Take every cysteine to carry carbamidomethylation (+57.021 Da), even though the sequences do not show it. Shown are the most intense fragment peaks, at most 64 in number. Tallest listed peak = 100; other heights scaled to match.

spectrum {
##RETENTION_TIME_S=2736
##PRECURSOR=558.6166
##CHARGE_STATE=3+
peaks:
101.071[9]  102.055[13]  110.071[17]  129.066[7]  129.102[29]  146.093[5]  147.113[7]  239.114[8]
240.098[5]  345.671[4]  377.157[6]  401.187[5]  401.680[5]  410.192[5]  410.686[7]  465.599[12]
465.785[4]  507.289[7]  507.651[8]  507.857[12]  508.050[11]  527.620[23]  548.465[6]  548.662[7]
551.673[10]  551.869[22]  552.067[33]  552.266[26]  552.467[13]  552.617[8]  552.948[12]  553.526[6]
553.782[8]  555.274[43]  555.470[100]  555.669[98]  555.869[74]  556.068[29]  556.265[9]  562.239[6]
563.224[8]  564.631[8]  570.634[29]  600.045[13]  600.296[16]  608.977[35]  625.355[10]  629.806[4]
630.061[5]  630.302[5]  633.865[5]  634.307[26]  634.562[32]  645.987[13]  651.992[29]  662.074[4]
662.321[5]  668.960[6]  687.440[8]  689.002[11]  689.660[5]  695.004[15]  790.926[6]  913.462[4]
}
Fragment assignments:
- 147.11: y1 +K
- 687.44: y7
- 465.79: y9^2 +DK
- 129.10: y1-H2O
- 101.07: a1
- 552.62: precursor-H2O^3
- 552.95: precursor-NH3^3
- 102.06: imm(E)
ID: QGENEGEDKGAIVTVK
Posterior probability: 0.55
Alternatives: none in contention

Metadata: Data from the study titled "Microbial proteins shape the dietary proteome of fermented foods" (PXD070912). The peptides come from proteins digested with trypsin. Which instrument and fragmentation? Orbitrap Exploris 480 and HCD.